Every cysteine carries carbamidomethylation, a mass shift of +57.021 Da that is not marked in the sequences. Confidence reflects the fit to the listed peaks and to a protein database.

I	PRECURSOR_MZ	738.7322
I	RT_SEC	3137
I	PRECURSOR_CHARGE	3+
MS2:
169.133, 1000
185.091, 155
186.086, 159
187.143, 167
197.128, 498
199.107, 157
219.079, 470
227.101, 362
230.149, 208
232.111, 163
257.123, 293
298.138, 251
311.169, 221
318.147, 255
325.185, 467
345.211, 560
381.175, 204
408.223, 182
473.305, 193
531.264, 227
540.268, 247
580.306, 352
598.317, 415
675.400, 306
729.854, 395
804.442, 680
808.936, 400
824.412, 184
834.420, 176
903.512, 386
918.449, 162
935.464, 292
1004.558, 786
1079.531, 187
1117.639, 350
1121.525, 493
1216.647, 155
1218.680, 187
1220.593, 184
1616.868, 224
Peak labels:
345.211  y3
473.305  y4
675.400  y6
804.442  y7
903.512  y8
1004.558  y9
1117.639  y10
1218.680  y11
1616.868  y15
808.936  y15^2
197.128  b2
325.185  b3
598.317  b6
824.412  b8
230.149  y2-H2O
408.223  b4-H2O
580.306  b6-H2O
1079.531  b11-H2O
169.133  a2
199.107  internal-PT
227.101  internal-PE
298.138  internal-APE
Candidate sequences:
  PVQTTAPEATTLTVETTKPTK [99%]
Mods: none
Molecular formula: C96H164N24O35
Monoisotopic mass: 2213.1791 Da
Precursor error: -2.0 ppm
Cleavages seen: 12 of 20
Protein: VWFD domain-containing protein (A0A671UB16)
Location: 1418-1438
Species: Sparus aurata
Residues the ladder does not order: P1-V2, T4-A6, P7-E8, A9-T10, P19-K21

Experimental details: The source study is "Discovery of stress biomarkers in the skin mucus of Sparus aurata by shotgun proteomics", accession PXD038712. The sample was sourced from Sparus aurata. Sample conditions: material: skin mucus; treatment: hypoxia. The peptides result from digestion with trypsin. The instrument used was Q Exactive.